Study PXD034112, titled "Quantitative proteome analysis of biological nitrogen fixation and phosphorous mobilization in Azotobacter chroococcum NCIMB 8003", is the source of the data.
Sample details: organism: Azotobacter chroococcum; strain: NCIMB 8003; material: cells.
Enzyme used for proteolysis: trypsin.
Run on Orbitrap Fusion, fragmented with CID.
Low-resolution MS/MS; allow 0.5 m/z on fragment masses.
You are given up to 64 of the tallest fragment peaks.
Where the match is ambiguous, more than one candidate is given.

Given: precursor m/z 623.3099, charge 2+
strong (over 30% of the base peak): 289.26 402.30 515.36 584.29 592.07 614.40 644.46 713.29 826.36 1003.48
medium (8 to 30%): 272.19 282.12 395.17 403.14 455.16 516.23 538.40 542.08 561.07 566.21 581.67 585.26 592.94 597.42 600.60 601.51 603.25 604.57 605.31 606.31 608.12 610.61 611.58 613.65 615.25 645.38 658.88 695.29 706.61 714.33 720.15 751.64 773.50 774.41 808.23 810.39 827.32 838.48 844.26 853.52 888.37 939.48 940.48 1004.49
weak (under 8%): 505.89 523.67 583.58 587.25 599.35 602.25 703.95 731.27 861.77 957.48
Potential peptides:
1) ELDDEEIINR (99%)
PTMs: none
Formula: C51H84N14O22
Precursor mass error: +13.5 ppm
Matched intensity: 57%
Bond coverage: 7 of 9
Peak annotations: y2-NH3 = 272.19, y2 = 289.26, y3 = 402.30, y3 isotope = 403.14, b4-H2O = 455.16, y4 = 515.36, y4 isotope = 516.23, b5-H2O = 584.29, b5-H2O isotope = 585.26, b5 = 602.25, p-H2O++ = 614.40, y5 = 644.46, y5 isotope = 645.38, b6-H2O = 713.29, b6-H2O isotope = 714.33, b6 = 731.27, y6 = 773.50, y6 isotope = 774.41, b7-H2O = 826.36, b7-H2O isotope = 827.32, y7 = 888.37, b8-H2O = 939.48, b8-H2O isotope = 940.48, b8 = 957.48, y8 = 1003.48, y8 isotope = 1004.49